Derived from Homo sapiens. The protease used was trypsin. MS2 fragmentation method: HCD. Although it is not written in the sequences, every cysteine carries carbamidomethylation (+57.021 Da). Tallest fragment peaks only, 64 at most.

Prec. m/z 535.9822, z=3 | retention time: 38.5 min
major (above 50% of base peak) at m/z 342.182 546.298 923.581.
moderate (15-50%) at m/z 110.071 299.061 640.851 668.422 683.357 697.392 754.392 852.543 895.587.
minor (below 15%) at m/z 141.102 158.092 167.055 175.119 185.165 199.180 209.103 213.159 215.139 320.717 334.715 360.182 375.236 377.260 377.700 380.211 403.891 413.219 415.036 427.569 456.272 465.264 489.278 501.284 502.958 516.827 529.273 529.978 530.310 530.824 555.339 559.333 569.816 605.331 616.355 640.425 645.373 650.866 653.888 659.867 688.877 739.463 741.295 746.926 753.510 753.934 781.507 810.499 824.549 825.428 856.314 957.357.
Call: [Carbamyl]-AGKRVLIAAHGNSLR
Est. probability: 99%
Mods: carbamylation on the N-terminus
Theoretical neutral mass: 1604.9223 Da
Species: Homo sapiens
Labelled peaks: 546.298 [y5] | 923.581 [b9] | 342.182 [y6++] | 110.071 [H immonium] | 683.357 [y6] | 852.543 [b8] | 668.422 [b6] | 895.587 [a9] | 754.392 [y7] | 781.507 [b7] | 185.165 [int. VL-CO] | 175.119 [y1] | 825.428 [y8] | 489.278 [y4] | 213.159 [int. VL] | 530.310 [parent-NH3+++] | 377.700 [y7++] | 530.824 [b10++] | 529.978 [parent-H2O+++] | 559.333 [b11++] | 645.373 [y12-NH3++] | 413.219 [y8++] | 824.549 [a8] | 555.339 [b5] | 650.866 [b13-H2O++] | 456.272 [b4] | 659.867 [b13++] | 375.236 [y3] | 753.510 [a7] | 529.273 [y5-NH3] | 209.103 [int. AH] | 616.355 [b12++] | 640.425 [a6] | 334.715 [b6++] | 158.092 [y1-NH3] | 653.888 [y12++]